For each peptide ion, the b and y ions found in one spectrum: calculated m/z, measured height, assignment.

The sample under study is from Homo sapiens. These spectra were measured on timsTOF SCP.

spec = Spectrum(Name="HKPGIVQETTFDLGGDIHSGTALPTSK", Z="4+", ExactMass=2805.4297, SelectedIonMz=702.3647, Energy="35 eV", x=[266.161, 267.163, 308.687, 335.193, 380.727, 431.237, 432.245, 445.248, 495.772, 499.767, 533.319, 545.329, 546.296, 556.309, 616.366, 632.388, 642.333, 670.844, 677.344, 717.414, 727.386, 760.446, 762.396, 774.436, 784.899, 790.907, 858.434, 861.468, 889.489, 908.957, 998.527, 1091.584], RelativeIntensity=[50, 48, 45, 51, 40, 34, 66, 14, 46, 34, 13, 31, 72, 21, 33, 33, 37, 78, 100, 8, 52, 20, 41, 18, 27, 34, 6, 31, 34, 36, 6, 36], ion=["b_2", "b_5^2+", "y_6^2+", "y_3", "b_7^2+", "y_9^2+", "y_4", "b_8^2+", "b_9^2+", "y_10^2+", "b_5", "y_5", "b_10^2+", "y_11^2+", "y_6", "b_6", "y_13^2+", "y_14^2+", "b_12^2+", "y_7", "y_15^2+", "b_7", "b_14^2+", "y_8", "y_16^2+", "b_15^2+", "y_17^2+", "y_9", "b_8", "y_18^2+", "y_10", "b_10"])

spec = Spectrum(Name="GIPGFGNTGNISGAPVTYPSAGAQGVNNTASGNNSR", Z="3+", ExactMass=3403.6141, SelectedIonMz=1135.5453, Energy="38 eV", x=[262.151, 376.194, 472.255, 490.237, 547.258, 567.268, 595.779, 634.290, 643.320, 659.808, 695.327, 705.327, 723.838, 744.367, 759.356, 806.375, 851.399, 915.432, 920.418, 932.930, 983.454, 1028.516, 1034.461, 1081.515, 1115.548, 1172.569, 1190.551, 1243.607, 1439.728], RelativeIntensity=[58, 46, 62, 40, 78, 70, 87, 22, 29, 79, 71, 58, 62, 70, 82, 58, 100, 31, 25, 43, 99, 62, 21, 66, 36, 12, 24, 11, 11], ion=["y_2", "y_3", "b_5", "y_4", "y_5", "y_11^2+", "y_12^2+", "y_6", "b_7", "y_13^2+", "y_14^2+", "y_7", "y_15^2+", "b_8", "y_16^2+", "y_8", "y_18^2+", "b_10", "y_9", "y_19^2+", "y_20^2+", "b_11", "y_10", "y_22^2+", "b_12", "b_13", "y_12", "b_14", "b_16"])

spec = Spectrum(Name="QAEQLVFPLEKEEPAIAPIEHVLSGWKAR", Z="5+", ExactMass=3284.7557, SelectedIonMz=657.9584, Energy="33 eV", x=[329.146, 352.696, 374.251, 409.238, 457.204, 458.772, 527.301, 570.288, 591.823, 617.352, 648.365, 669.357, 696.891, 704.384, 732.410, 788.952, 816.425, 817.468, 819.922, 824.470, 855.441, 916.536, 937.518, 1026.562, 1053.595], RelativeIntensity=[57, 68, 34, 76, 82, 78, 82, 9, 71, 71, 98, 65, 46, 59, 77, 86, 44, 41, 49, 46, 9, 45, 54, 100, 99], ion=["b_3", "y_6^2+", "y_3", "y_7^2+", "b_4", "y_8^2+", "y_9^2+", "b_5", "y_10^2+", "y_5", "y_11^2+", "b_6", "y_12^2+", "y_6", "y_13^2+", "y_14^2+", "b_7", "y_7", "b_14^2+", "y_15^2+", "b_15^2+", "y_8", "y_17^2+", "b_9", "y_9"])

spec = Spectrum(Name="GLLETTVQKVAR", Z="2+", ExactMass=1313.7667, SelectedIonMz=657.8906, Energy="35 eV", x=[284.197, 345.224, 413.239, 473.319, 514.287, 601.378, 615.335, 700.446, 714.403, 801.494, 902.542, 1031.584, 1144.668], RelativeIntensity=[38, 34, 14, 81, 13, 100, 50, 94, 33, 47, 42, 36, 37], ion=["b_3", "y_3", "b_4", "y_4", "b_5", "y_5", "b_6", "y_6", "b_7", "y_7", "y_8", "y_9", "y_10"])

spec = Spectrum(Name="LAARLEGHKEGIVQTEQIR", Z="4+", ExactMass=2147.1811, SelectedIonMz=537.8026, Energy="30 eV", x=[256.166, 288.203, 323.680, 327.700, 412.267, 416.262, 424.741, 488.788, 545.304, 553.309, 581.820, 586.817, 638.362, 646.352, 654.393, 687.896, 711.415, 719.394, 751.926, 774.410, 848.474, 873.479, 986.563, 1043.584], RelativeIntensity=[17, 7, 14, 24, 20, 66, 35, 17, 45, 29, 48, 10, 25, 100, 29, 2, 14, 13, 15, 12, 10, 27, 14, 10], ion=["b_3", "y_2", "y_5^2+", "b_6^2+", "b_4", "y_3", "b_8^2+", "b_9^2+", "y_4", "b_10^2+", "b_11^2+", "y_10^2+", "b_12^2+", "y_5", "b_6", "b_13^2+", "b_7", "y_12^2+", "b_14^2+", "y_6", "b_8", "y_7", "y_8", "y_9"])

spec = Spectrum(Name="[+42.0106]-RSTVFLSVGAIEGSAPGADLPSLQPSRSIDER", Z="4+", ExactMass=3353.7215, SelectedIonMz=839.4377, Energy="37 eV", x=[644.336, 680.367, 775.406, 807.928, 833.452, 836.439, 871.957], RelativeIntensity=[85, 100, 94, 72, 60, 15, 98], ion=["y_11^2+", "b_13^2+", "y_6", "b_16^2+", "b_7", "b_17^2+", "b_18^2+"])

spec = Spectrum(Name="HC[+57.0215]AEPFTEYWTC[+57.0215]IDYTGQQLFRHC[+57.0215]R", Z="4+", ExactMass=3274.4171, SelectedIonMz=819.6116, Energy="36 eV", x=[298.097, 298.118, 335.150, 369.134, 371.652, 422.176, 472.209, 486.698, 498.177, 568.229, 572.793, 595.229, 601.304, 628.310, 651.828, 661.269, 711.793, 733.359, 742.298, 790.873, 791.808, 843.345, 847.415, 848.350, 927.430, 972.388, 977.954, 1016.521, 1070.994, 1135.451, 1152.526, 1302.648, 1321.531], RelativeIntensity=[57, 31, 24, 35, 26, 22, 15, 27, 59, 18, 38, 15, 27, 21, 34, 21, 17, 7, 33, 100, 21, 23, 35, 13, 75, 22, 21, 18, 22, 17, 19, 8, 10], ion=["b_2", "b_5^2+", "y_2", "b_3", "b_6^2+", "b_7^2+", "y_3", "b_8^2+", "b_4", "b_9^2+", "y_8^2+", "b_5", "y_9^2+", "y_4", "y_10^2+", "b_10^2+", "b_11^2+", "y_11^2+", "b_6", "y_12^2+", "b_12^2+", "b_7", "y_13^2+", "b_13^2+", "y_14^2+", "b_8", "y_15^2+", "y_7", "y_16^2+", "b_9", "y_17^2+", "y_10", "b_10"])